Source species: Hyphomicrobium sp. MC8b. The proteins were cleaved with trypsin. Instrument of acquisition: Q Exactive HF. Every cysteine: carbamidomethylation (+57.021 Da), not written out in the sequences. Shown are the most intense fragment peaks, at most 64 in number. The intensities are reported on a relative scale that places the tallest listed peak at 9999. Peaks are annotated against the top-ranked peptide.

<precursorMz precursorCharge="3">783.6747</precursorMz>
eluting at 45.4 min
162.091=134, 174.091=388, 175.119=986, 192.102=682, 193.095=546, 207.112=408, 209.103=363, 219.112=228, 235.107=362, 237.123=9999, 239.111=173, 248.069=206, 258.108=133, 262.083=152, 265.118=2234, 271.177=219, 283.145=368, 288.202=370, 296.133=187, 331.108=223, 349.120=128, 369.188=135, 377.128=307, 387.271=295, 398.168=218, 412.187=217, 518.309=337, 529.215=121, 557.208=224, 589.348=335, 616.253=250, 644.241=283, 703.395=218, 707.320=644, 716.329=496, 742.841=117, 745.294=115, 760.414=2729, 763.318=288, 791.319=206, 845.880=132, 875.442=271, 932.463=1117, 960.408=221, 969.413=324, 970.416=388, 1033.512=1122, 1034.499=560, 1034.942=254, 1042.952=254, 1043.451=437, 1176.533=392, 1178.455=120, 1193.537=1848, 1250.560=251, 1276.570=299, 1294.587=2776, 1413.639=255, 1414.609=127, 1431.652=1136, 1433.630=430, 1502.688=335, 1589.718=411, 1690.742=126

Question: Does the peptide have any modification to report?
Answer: No, none.

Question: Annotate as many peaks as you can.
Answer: {"y1": 175.119, "int. FS-CO": 207.112, "int. AH": 209.103, "int. FS": 235.107, "a2": 237.123, "int. SC": 248.069, "b2": 265.118, "y2-NH3": 271.177, "y2": 288.202, "int. SAH": 296.133, "int. SCT-H2O": 331.108, "int. SCT": 349.120, "y3": 387.271, "b3": 412.187, "y4": 518.309, "y5": 589.348, "y6": 703.395, "y13-H2O++": 707.320, "y13++": 716.329, "y14-H2O++": 742.841, "y7": 760.414, "y16++": 845.880, "y8": 875.442, "y9": 932.463, "y18-H2O++": 960.408, "y18++": 969.413, "y10": 1033.512, "y19++": 1042.952, "y19++ isotope": 1043.451, "y11": 1193.537, "y12-H2O": 1276.570, "y12": 1294.587, "y13-H2O": 1413.639, "y13-NH3": 1414.609, "y13": 1431.652, "y14": 1502.688, "y15": 1589.718, "y16": 1690.742}

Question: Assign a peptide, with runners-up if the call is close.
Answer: TYFSCTSAHTCTGDGNAMVLR - almost certain

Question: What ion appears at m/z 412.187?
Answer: The signal at m/z 412.187 is annotated b3: the first 3 residues (TYF), charge 1+.

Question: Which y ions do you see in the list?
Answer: y1, y2, y3, y4, y5, y6, y7, y8, y9, y10, y11, y12, y13, y14, y15, y16, y18 and y19.